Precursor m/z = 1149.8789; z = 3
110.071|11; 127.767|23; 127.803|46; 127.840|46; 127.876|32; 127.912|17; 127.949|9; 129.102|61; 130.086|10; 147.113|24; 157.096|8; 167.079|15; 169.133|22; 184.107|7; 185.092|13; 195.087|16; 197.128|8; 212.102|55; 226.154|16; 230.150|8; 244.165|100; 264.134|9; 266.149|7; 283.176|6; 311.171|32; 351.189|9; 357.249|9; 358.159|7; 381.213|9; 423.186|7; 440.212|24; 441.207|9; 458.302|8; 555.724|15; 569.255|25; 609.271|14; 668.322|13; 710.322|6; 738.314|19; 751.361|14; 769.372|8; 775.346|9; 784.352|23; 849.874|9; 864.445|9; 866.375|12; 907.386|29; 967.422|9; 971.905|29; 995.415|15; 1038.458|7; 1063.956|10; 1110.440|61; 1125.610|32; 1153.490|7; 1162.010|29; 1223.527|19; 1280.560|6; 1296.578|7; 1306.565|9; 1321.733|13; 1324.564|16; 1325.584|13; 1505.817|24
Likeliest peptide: GHREEEQEDLTKDMDEPSPVPNVEEVTLPK
P(correct): 99%
Lower-ranked matches: none
Formula: C145H231N39O56S
Mass error: +0.0 ppm
Matched intensity: 77%
Bond coverage: 18 of 29
Source protein: SWI/SNF complex subunit SMARCC2 (SMARCC2, Q8TAQ2)
Location: 330-359
Order not shown by the fragments: G1-H2, K12-D13, P17-S18, P19-V20, P21-T27
Ions assigned:
110.071 → immonium H
129.102 → y(1)-18
130.086 → y(1)-17
147.113 → y(1)
157.096 → internal PS-28
167.079 → internal PS-18
169.133 → internal PV-28
184.107 → internal PN-28
185.092 → internal PS
195.087 → b(2)
197.128 → internal PV
212.102 → internal PN
226.154 → y(2)-18
230.150 → internal TK
244.165 → y(2)
311.171 → internal VPN
351.189 → b(3)
357.249 → y(3)
358.159 → internal EDL
381.213 → internal PSPV
440.212 → internal PNVE
555.724 → b(9)(2+)
569.255 → internal PNVEE
609.271 → b(5)
668.322 → internal PNVEEV
710.322 → a(6)
738.314 → b(6)
775.346 → b(13)-18(2+)
784.352 → b(13)(2+)
849.874 → b(14)(2+)
866.375 → b(7)
907.386 → b(15)(2+)
967.422 → a(8)
971.905 → b(16)(2+)
995.415 → b(8)
1063.956 → b(18)(2+)
1110.440 → b(9)
1125.610 → y(10)
1153.490 → b(20)-17(2+)
1162.010 → b(20)(2+)
1223.527 → b(10)
1296.578 → a(11)
1306.565 → b(11)-18
1321.733 → y(12)
1324.564 → b(11)
1505.817 → y(14)

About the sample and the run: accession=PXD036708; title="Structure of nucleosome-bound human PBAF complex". The sample was prepared from Homo sapiens. Digested with trypsin. Which instrument and fragmentation? Q Exactive and HCD.